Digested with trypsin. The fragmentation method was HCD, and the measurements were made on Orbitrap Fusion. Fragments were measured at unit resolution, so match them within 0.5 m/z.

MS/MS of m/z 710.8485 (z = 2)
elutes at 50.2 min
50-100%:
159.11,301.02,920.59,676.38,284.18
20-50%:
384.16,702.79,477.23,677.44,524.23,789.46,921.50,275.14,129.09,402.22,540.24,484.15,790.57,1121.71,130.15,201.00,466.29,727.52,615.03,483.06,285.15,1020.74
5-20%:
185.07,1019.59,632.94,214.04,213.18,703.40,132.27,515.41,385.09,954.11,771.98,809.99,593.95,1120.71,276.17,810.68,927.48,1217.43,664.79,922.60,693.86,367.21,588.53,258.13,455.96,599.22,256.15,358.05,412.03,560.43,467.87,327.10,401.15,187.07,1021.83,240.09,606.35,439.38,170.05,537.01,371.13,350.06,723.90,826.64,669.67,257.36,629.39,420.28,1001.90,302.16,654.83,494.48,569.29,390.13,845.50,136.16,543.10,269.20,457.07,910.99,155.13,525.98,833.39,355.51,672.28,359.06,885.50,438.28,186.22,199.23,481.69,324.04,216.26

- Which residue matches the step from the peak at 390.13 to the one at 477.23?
  The peaks are 87.10 apart, matching serine (S) with residue mass 87.03.

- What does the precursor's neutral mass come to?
  1419.682 Da, from (m/z − 1.00728) × 2.

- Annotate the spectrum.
  129.09	y1-H2O
275.14	y2
284.18	b2-NH3
301.02	b2
384.16	b3-H2O
390.13	y3
402.22	b3
477.23	y4
676.38	y6
677.44	y6 isotope
702.79	prec-NH3 2+
789.46	y7
920.59	y8
921.50	y8 isotope
927.48	b8-NH3
1019.59	y9
1120.71	y10

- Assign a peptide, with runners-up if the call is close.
  1. WNTVMLAQSDQK, 99%

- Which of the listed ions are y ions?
  y2, y3, y4, y6, y7, y8, y9 and y10.